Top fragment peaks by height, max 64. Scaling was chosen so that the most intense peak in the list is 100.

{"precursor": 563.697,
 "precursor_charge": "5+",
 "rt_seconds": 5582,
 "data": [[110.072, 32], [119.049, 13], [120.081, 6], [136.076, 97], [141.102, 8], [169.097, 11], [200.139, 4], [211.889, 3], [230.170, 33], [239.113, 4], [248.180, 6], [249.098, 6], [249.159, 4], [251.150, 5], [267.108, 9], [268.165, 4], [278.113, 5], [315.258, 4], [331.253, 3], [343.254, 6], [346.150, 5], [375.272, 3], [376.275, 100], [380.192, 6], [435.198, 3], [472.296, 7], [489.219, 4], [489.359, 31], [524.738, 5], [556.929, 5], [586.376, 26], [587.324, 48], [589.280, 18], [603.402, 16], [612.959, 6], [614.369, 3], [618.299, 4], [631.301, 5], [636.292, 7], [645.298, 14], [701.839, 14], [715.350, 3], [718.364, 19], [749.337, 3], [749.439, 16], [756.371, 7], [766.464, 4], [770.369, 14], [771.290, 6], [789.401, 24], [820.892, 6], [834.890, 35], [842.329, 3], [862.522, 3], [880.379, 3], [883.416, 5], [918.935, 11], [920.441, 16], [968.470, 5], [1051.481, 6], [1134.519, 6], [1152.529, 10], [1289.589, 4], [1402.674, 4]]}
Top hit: (tmt)-IEDMAMMTHLHEPAVLYNLK(tmt) - confident, 99%
PTMs: a TMT 6/10/11-plex tag on the N-terminus and a TMT 6/10/11-plex tag on K20
Theoretical neutral mass: 2813.4684 Da
Share of listed intensity explained: 87%
Bonds covered: 19 of 19
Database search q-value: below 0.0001
Residues whose order the peaks leave open: none
Annotated peaks: 376.275 y1 | 489.359 y2 | 603.402 y3 | 766.464 y4 | 343.254 b1 | 472.296 b2 | 587.324 b3 | 718.364 b4 | 789.401 b5 | 920.441 b6 | 1051.481 b7 | 1152.529 b8 | 1289.589 b9 | 645.298 b9^2 | 1402.674 b10 | 701.839 b10^2 | 770.369 b11^2 | 834.890 b12^2 | 556.929 b12^3 | 883.416 b13^2 | 589.280 b13^3 | 918.935 b14^2 | 612.959 b14^3 | 968.470 b15^2 | 586.376 y3-NH3 | 749.439 y4-NH3 | 862.522 y5-NH3 | 1134.519 b8-H2O | 636.292 b9-H2O^2 | 315.258 a1 | 141.102 internal PA-CO | 169.097 internal PA | 239.113 internal TH | 249.098 internal HE-H2O | 251.150 internal HL | 267.108 internal HE | 268.165 internal PAV | 278.113 internal YN | 380.192 internal LHE | 435.198 internal HEPA | 110.072 immonium H | 136.076 immonium Y | 230.170 intact tag

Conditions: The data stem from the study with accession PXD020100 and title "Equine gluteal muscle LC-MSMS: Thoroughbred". The sample was taken from Equus caballus. Experimental condition: strain: Thoroughbred; material: gluteus medius muscle; mixed groups: 5 RER-susceptible and 5 control horses in one TMT11 multiplex. Enzyme used for proteolysis: trypsin. The measurements were made on Q Exactive HF.